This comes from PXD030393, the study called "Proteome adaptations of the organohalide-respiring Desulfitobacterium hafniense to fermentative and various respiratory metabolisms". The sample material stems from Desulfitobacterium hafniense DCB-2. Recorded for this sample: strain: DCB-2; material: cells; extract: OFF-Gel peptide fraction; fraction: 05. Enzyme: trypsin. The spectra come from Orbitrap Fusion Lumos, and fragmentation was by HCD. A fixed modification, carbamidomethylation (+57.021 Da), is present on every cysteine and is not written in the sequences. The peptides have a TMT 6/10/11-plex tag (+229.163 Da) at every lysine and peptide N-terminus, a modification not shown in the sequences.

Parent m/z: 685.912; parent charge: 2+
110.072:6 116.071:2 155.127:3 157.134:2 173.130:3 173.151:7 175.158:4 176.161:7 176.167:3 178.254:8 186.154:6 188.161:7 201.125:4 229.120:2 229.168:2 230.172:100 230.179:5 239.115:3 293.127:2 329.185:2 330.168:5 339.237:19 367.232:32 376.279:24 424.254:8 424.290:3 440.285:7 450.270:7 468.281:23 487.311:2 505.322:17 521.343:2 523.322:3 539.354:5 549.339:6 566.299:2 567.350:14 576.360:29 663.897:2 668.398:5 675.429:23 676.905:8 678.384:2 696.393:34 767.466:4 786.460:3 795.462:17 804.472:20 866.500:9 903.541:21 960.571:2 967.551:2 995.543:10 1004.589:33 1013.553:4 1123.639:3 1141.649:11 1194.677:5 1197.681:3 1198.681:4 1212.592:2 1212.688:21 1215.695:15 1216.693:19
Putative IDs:
- HTVEVAEK (very high)
PTMs: only the fixed ones
Elemental formula: C55[13C]8H105N13[15N]2O18
Intensity explained: 74%
Cleavages seen: 7 of 7
Precursor neutral mass: 1369.809 Da
Matched peaks:
110.072 6 imm. H
116.071 2 none
155.127 3 none
157.134 2 none
173.130 3 internal-TV-CO
173.151 7 none
175.158 4 none
176.161 7 none
176.167 3 none
178.254 8 none
186.154 6 none
188.161 7 none
201.125 4 internal-TV
229.120 2 internal-VE
229.168 2 none
230.172 100 intact tag
230.179 5 none
239.115 3 none
293.127 2 none
329.185 2 none
330.168 5 internal-TVE
339.237 19 a1
367.232 32 b1
376.279 24 y1
424.254 8 none
424.290 3 none
440.285 7 a2
450.270 7 b2-H2O
468.281 23 b2
487.311 2 y2-H2O
505.322 17 y2
521.343 2 none
523.322 3 none
539.354 5 a3
549.339 6 b3-H2O
566.299 2 none
567.350 14 b3
576.360 29 y3
663.897 2 none
668.398 5 a4
675.429 23 y4
676.905 8 precursor-H2O^2
678.384 2 b4-H2O
696.393 34 b4
767.466 4 a5
786.460 3 y5-H2O
795.462 17 b5
804.472 20 y5
866.500 9 b6
903.541 21 y6
960.571 2 none
967.551 2 a7
995.543 10 b7
1004.589 33 y7
1013.553 4 none
1123.639 3 none
1141.649 11 none
1194.677 5 none
1197.681 3 none
1198.681 4 none
1212.592 2 none
1212.688 21 none
1215.695 15 none
1216.693 19 none